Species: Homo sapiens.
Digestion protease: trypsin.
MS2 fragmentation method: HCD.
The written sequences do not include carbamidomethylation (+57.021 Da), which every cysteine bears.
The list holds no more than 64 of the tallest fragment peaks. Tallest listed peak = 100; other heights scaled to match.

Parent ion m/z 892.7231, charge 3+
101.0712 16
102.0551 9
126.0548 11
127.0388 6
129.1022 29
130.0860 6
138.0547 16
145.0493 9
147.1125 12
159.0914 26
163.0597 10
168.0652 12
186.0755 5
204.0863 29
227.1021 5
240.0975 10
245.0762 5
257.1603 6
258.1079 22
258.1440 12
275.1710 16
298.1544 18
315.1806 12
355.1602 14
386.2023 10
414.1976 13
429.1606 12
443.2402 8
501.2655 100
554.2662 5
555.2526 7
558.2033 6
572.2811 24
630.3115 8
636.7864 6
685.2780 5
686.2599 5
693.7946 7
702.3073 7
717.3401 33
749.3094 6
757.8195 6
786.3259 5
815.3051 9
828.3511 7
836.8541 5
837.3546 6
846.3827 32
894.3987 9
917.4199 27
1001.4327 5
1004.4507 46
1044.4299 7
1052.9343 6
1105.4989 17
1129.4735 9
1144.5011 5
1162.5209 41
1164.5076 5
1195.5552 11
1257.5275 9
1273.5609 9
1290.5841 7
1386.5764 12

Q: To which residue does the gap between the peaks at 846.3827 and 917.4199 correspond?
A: With a residue mass of 71.0371, alanine (A) matches the gap of 71.0372.

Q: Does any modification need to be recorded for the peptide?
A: The answer is no.

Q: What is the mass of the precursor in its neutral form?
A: 2675.147 Da, from (m/z − 1.00728) × 3.

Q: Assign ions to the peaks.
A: 147.11 (y1 +K), 275.17 (y2 +Q), 501.27 (y4 +PE), 630.31 (y5 +E), 717.34 (y6 +S), 846.38 (y7 +E), 917.42 (y8 +A), 1004.45 (y9 +S), 1105.50 (y10 +T), 1162.52 (y11 +G), 1290.58 (y12 +Q), 1052.93 (y19²⁺), 315.18 (b2 +WK), 443.24 (b3 +Q), 572.28 (b4 +E), 1129.47 (b9), 1257.53 (b10 +Q), 1386.58 (b11 +E), 693.79 (b11²⁺), 757.82 (b12²⁺ +Q), 786.33 (b13²⁺ +G), 836.85 (b14²⁺ +T), 129.10 (y1-H2O), 130.09 (y1-NH3), 257.16 (y2-H2O), 258.14 (y2-NH3), 386.20 (y3-H2O), 1144.50 (y11-H2O), 1273.56 (y12-NH3), 636.79 (y12-H2O²⁺), 1044.43 (y19-NH3²⁺), 298.15 (b2-NH3), 554.27 (b4-H2O), 555.25 (b4-NH3), 685.28 (b11-NH3²⁺), 749.31 (b12-NH3²⁺), 227.10 (internal-EP), 240.10 (internal-QE-H2O), 245.08 (internal-ED), 258.11 (internal-QE), 355.16 (internal-QEP), 429.16 (internal-PSED), 558.20 (internal-PSEDE), 686.26 (internal-PSEDEQ), 101.07 (imm Q), 102.06 (imm E), 159.09 (imm W), 837.35 (b14²⁺+i)

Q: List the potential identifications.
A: WKQEPSEDEQEQGTSAESEPEQK
Confidence: 99%
Competing matches: none found

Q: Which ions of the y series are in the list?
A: y1, y2, y4, y5, y6, y7, y8, y9, y10, y11, y12 and y19.

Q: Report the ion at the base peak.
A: Peak at m/z 501.2655, assigned y4: the last 4 residues (PEQK), charge 1+.